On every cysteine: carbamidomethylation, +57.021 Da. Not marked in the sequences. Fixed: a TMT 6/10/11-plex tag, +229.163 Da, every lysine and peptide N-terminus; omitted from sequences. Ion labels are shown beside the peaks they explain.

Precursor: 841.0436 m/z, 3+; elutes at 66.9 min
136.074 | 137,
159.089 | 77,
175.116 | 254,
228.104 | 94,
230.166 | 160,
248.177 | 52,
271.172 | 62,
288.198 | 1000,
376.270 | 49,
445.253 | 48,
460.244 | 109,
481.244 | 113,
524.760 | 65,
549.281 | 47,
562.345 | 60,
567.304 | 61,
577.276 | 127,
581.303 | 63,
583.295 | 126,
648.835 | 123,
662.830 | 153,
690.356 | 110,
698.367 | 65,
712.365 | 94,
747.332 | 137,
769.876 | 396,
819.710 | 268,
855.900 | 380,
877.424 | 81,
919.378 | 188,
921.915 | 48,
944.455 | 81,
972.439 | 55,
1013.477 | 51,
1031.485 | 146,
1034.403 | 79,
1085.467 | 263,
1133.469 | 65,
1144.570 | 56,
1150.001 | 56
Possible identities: unassigned

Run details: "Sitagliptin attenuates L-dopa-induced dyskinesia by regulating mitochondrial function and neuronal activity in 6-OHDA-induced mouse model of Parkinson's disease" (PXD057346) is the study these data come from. Species of origin: Mus musculus. Sample details: run type: fraction series; material: striatum; mixed conditions: vehicle + L-dopa and sitagliptin + L-dopa; fraction: fraction 07. Protease: trypsin. Tandem mass spectra were obtained on Orbitrap Exploris 240 by means of HCD fragmentation.